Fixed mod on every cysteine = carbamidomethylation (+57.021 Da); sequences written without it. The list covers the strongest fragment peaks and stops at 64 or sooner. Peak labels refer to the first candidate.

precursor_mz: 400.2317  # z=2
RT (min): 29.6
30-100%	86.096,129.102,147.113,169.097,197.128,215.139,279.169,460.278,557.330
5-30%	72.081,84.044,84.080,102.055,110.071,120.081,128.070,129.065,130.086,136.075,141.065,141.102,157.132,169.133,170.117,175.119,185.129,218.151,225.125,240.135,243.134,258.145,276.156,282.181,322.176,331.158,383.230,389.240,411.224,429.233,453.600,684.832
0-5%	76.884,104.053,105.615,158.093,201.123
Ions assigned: 147.113 y1 +K, 276.156 y2 +E, 389.240 y3 +I, 460.278 y4 +A, 557.330 y5 +P, 279.169 y5++, 243.134 b2 +EL, 411.224 b4 +PA, 129.102 y1-H2O, 130.086 y1-NH3, 258.145 y2-H2O, 225.125 b2-H2O, 322.176 b3-H2O, 102.055 a1, 215.139 a2, 383.230 a4, 141.102 int. PA-CO, 157.132 int. AI-CO, 169.097 int. PA, 185.129 int. AI, 282.181 int. LPA, 84.044 E-H2O immonium, 84.080 K-NH3 immonium, 86.096 L/I immonium
Sequence: ELPAIEK [0.99]
Mods: none
Error: +0.2 ppm
Share of listed intensity explained: 76%
From protein: Myb family DNA-binding domain-containing protein (TGME49_275480, S8GDA5)
Protein positions: 813-819
Precursor neutral mass: 798.449 Da
Order not fixed by the main ion series: E1-L2

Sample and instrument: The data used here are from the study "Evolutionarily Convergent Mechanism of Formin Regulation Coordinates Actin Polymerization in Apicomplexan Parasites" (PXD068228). Sample origin: Toxoplasma gondii ME49. Sample conditions: strain: ME49; extract: in-gel tryptic digest. Cleavage enzyme: trypsin. The peptides were measured on Orbitrap Eclipse.